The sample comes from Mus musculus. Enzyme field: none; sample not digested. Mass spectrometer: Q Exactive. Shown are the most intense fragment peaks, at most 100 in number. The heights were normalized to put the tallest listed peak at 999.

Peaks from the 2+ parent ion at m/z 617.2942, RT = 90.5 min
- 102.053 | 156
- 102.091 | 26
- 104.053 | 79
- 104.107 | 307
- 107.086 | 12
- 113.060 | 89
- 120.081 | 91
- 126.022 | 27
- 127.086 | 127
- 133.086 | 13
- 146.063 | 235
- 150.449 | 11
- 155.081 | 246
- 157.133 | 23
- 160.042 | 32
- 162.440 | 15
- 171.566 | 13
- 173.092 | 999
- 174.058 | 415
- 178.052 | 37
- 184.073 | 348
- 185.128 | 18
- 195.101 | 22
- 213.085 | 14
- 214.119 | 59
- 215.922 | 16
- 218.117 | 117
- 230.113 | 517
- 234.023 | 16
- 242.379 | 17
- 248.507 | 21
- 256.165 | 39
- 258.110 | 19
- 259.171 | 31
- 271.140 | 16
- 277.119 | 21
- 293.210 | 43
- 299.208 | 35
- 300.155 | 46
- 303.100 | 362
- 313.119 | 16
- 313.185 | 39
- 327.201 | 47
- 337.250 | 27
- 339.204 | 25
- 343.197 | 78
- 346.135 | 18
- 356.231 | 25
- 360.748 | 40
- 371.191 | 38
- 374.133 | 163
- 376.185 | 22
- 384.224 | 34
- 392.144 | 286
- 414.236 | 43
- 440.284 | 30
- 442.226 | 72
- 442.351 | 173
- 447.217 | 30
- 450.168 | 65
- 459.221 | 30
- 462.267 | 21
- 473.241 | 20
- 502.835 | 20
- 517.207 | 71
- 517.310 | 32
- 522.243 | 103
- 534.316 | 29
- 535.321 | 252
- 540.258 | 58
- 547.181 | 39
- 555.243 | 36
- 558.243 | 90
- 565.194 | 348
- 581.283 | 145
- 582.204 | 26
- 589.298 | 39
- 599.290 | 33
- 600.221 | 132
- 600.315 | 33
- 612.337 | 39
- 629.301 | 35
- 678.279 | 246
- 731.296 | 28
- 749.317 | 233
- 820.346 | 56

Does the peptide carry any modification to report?
Yes. What should be reported: acetylation on the N-terminus.

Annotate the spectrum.
173.092 y(2) +PG | 230.113 y(3) +G | 343.197 y(4) +L | 414.236 y(5) +A | 174.058 b(1) +[+42.0106]-M | 303.100 b(2) +E | 450.168 b(3) +F | 565.194 b(4) +D | 678.279 b(5) +L | 749.317 b(6) +A | 820.346 b(7) +A | 155.081 y(2)-18 | 547.181 b(4)-18 | 146.063 a(1) | 157.133 internal LA-28 | 185.128 internal LA | 214.119 internal AAA | 256.165 internal LAA | 277.119 internal EF | 300.155 internal DLA | 313.185 internal AALG | 327.201 internal LAAA | 339.204 internal ALGP | 371.191 internal DLAA | 374.133 internal EFD-18 | 376.185 internal FDL | 392.144 internal EFD | 104.053 immonium M | 120.081 immonium F

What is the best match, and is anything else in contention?
[+42.0106]-MEFDLAAALGPG (confidence 0.99)